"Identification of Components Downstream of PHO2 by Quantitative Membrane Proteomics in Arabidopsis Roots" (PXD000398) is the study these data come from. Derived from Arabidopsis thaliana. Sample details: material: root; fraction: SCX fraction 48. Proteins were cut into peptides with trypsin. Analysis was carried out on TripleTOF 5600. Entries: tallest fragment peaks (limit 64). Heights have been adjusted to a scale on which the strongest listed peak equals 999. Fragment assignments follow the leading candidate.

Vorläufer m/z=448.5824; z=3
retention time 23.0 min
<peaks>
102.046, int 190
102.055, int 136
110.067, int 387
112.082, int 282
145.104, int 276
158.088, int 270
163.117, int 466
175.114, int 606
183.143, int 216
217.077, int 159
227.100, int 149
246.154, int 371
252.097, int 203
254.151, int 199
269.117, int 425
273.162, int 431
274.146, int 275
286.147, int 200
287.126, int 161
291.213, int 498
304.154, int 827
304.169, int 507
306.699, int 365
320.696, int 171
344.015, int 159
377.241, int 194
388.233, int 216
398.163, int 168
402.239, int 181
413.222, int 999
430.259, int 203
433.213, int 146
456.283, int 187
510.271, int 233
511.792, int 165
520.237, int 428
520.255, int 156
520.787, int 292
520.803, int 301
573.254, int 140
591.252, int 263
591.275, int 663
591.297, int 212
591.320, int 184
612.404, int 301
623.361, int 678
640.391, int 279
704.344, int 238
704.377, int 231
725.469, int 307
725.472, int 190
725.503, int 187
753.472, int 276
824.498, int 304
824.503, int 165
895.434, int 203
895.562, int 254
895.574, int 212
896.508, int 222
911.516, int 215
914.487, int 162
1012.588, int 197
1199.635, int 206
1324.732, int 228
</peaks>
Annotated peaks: 102.055 -> Imm-E, 246.154 -> a(1)+, 286.147 -> y(2)-H2O+, 320.696 -> b(4)++, 377.241 -> b(5)++, 413.222 -> b(2)-NH3+, 430.259 -> b(2)+, 456.283 -> b(7)++, 510.271 -> b(3)-NH3+, 511.792 -> b(8)-H2O++, 520.237 -> y(4)+, 520.803 -> b(8)++, 573.254 -> y(5)-H2O+, 591.275 -> y(5)+, 623.361 -> b(4)-NH3+, 640.391 -> b(4)+, 704.344 -> y(6)+, 753.472 -> b(5)+, 824.503 -> b(6)+, 914.487 -> y(8)+
Leading candidate: [iTRAQ4plex]-ERPLLASEER
Probability correct: 0.99
Next best: nothing close
Mods: an iTRAQ 4-plex tag on the N-terminus; Elemental formula: C54[13C]3H98N17[15N]O19; Theoretical neutral mass: 1342.7327 Da; Matched intensity: 34%; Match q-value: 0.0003; Residues whose order the peaks leave open: E1-R2, P3-L4, E9-R10